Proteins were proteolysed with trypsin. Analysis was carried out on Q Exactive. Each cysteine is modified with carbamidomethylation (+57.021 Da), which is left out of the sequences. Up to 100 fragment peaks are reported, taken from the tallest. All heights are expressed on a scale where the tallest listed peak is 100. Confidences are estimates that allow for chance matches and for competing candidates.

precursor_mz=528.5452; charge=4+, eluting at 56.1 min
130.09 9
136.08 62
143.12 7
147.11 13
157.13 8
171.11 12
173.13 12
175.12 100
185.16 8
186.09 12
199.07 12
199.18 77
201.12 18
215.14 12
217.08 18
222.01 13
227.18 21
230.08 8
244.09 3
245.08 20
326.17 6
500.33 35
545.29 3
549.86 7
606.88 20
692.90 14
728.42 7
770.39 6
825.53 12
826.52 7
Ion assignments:
- 175.12: y1
- 186.09: internal-GQ
- 199.18: a2
- 217.08: internal-DE-CO
- 227.18: b2
- 230.08: internal-DN
- 244.09: internal-AGD
- 245.08: internal-DE
- 500.33: y9(2+)
- 549.86: y10(2+)
- 606.88: y11(2+)
- 692.90: y13(2+)
- 728.42: y14(2+)
- 826.52: y7-NH3
Sequence: LLDEGQAGDNVGVLLRGTKR
Conf.: 0.90
Modified residues: none
Molecular formula: C89H155N29O30
Monoisotopic mass: 2110.1495 Da
Precursor error: +1.1 ppm
Bond coverage: 7 of 19
Observed mass: 2110.152 Da
Order taken from the database: D3-Q6, G8-D9, G12-K19